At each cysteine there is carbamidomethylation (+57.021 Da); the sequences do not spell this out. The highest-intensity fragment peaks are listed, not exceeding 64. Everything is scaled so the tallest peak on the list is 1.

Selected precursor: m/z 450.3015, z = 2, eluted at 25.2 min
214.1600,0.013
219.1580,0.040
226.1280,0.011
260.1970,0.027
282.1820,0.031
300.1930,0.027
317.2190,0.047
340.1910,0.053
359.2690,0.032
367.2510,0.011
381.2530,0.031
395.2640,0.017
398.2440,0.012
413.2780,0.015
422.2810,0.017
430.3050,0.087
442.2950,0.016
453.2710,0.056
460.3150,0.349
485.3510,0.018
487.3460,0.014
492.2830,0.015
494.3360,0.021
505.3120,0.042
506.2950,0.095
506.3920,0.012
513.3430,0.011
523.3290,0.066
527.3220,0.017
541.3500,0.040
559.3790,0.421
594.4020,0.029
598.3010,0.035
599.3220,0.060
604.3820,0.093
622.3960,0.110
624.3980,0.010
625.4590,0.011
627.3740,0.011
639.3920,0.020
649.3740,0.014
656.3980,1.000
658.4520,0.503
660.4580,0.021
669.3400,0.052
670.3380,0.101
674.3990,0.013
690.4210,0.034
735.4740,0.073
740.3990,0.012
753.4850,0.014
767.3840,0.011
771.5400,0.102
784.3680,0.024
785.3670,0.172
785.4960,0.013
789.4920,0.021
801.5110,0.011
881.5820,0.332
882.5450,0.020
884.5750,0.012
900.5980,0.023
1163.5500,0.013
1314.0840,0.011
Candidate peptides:
* QLVVTVLK, firm, 99%
Calculated mass: 898.5852 Da; Precursor error: +3.7 ppm; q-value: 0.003; Taxon: Phytophthora nicotianae; Residues whose order the peaks leave open: none
Fragment assignments:
658.4520 y6
559.3790 y5
460.3150 y4
622.3960 b6-H2O
771.5400 y7
735.4740 b7-H2O
523.3290 b5-H2O
359.2690 y3
282.1820 internal VVT-H2O
260.1970 y2
300.1930 internal VVT
422.2810 b4-H2O
442.2950 y4-H2O
413.2780 internal LVVT
753.4850 b7

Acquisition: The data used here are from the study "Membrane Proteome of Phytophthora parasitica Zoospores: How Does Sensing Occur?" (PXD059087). Organism of origin: Phytophthora nicotianae. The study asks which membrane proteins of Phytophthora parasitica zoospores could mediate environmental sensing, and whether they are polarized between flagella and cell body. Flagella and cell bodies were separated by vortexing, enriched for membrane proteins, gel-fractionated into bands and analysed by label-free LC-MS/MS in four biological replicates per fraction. Conditions of this sample: material: zoospore flagella membrane fraction; time: zoospore stage; medium: V8 liquid medium, then 2% water agar for 7 days, zoospores released in water; extract: membrane-enriched (Mem-PER), SDS-PAGE gel band in-gel tryptic digest. The digesting enzyme was trypsin. MS instrument: timsTOF Pro.